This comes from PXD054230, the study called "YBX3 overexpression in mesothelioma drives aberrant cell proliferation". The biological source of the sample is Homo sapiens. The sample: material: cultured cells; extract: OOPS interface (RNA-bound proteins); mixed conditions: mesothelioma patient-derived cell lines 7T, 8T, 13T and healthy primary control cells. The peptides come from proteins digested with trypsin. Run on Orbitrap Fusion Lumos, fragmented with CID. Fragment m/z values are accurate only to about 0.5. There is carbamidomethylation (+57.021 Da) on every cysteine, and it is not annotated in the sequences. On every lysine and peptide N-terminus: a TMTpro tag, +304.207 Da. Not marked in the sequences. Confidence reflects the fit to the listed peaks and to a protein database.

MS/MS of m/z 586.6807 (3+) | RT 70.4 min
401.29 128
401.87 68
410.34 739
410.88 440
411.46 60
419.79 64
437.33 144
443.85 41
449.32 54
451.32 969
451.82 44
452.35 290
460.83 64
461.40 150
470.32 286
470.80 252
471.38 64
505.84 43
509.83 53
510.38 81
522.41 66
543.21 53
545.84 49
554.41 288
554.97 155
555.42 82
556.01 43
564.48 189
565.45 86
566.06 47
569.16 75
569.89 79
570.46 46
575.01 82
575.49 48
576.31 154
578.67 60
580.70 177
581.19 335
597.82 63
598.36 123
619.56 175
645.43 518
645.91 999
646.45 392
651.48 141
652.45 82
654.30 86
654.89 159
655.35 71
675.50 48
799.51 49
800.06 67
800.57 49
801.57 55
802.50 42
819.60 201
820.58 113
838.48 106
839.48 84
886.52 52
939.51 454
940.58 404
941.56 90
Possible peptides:
#1 EQLYTPASLK, 99%
Formula: C68[13C]14H134N14[15N]4O23
Precursor mass error: -1.0 ppm
Share of listed intensity explained: 42%
Cleavages seen: 6 of 9
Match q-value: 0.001
Source protein: OX-2 membrane glycoprotein (CD200, P41217)
Residues the ladder does not order: E1-L3, P6-A7
Assignments: {"y5^2+": 410.34, "y1": 451.32, "y6^2+": 460.83, "b5^2+": 470.32, "b7^2+": 554.41, "y2": 564.48, "y2 isotope": 565.45, "precursor-H2O^3+": 580.70, "b8^2+": 597.82, "b9-H2O^2+": 645.43, "y3": 651.48, "b3": 675.50, "y5-H2O": 801.57, "y5": 819.60, "y5 isotope": 820.58, "b4": 838.48, "b5": 939.51}